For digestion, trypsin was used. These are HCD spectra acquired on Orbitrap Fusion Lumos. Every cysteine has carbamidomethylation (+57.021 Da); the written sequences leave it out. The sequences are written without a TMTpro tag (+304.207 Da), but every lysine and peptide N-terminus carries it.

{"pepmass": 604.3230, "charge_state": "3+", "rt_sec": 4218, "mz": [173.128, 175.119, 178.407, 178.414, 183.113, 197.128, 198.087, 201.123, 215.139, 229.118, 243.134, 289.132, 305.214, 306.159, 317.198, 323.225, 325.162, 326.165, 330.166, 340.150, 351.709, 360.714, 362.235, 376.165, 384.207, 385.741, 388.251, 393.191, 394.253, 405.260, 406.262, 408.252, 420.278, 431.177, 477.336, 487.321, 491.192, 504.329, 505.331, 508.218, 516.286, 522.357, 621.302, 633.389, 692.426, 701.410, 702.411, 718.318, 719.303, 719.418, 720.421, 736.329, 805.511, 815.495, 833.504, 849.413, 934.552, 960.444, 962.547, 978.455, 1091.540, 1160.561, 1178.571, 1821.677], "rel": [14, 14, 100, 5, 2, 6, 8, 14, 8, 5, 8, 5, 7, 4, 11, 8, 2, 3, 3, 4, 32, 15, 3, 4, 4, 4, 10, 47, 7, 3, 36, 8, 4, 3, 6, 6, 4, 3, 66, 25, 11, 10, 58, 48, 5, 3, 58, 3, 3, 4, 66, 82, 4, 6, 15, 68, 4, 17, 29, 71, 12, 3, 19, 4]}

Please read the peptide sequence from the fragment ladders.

Since the precursor at m/z 604.3230 has charge 3+, its neutral mass is 1809.947 Da.

y ions, from the C-terminus, starting at water plus a proton (19.018):
y1 175.119: +156.101 = R
y2 306.159: +131.040 = M
y3 393.191: +87.032 = S
y4 508.218: +115.027 = D
y5 621.302: +113.084 = L/I
y6 736.329: +115.027 = D
y7 849.413: +113.084 = L/I
y8 978.455: +129.042 = E
y9 1091.540: +113.085 = L/I
y10 1178.571: +87.031 = S
Gap between the last y ion and the whole peptide (MH+): 632.38 = an unresolved gap

With a proton (1.007) as the starting point, the b ladder from the N-terminus reads:
b1 406.262: +405.255 = T with the terminal +304.21
b2 505.331: +99.069 = V
b3 633.389: +128.058 = Q
b4 720.421: +87.032 = S
b5 833.504: +113.083 = L/I
b6 962.547: +129.043 = E

TVQSLEIDLDSMR matches; calculated mass 1809.947 Da. Telling L from I takes more than these masses.

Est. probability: 99%
Matched peaks:
  173.128 internal SL-CO
  175.119 y1
  183.113 internal SL-H2O
  201.123 internal SL
  215.139 internal LE-CO
  229.118 internal ID
  243.134 internal LE
  289.132 y2-NH3
  305.214 cleaved tag
  306.159 y2
  330.166 internal SLE
  376.165 y3-NH3
  393.191 y3
  406.262 b1
  431.177 internal DLDS
  477.336 a2
  487.321 b2-H2O
  491.192 y4-NH3
  505.331 b2
  508.218 y4
  621.302 y5
  633.389 b3
  692.426 a4
  702.411 b4-H2O
  718.318 y6-H2O
  719.303 y6-NH3
  720.421 b4
  736.329 y6
  805.511 a5
  815.495 b5-H2O
  833.504 b5
  849.413 y7
  934.552 a6
  960.444 y8-H2O
  962.547 b6
  978.455 y8
  1091.540 y9
  1160.561 y10-H2O
  1178.571 y10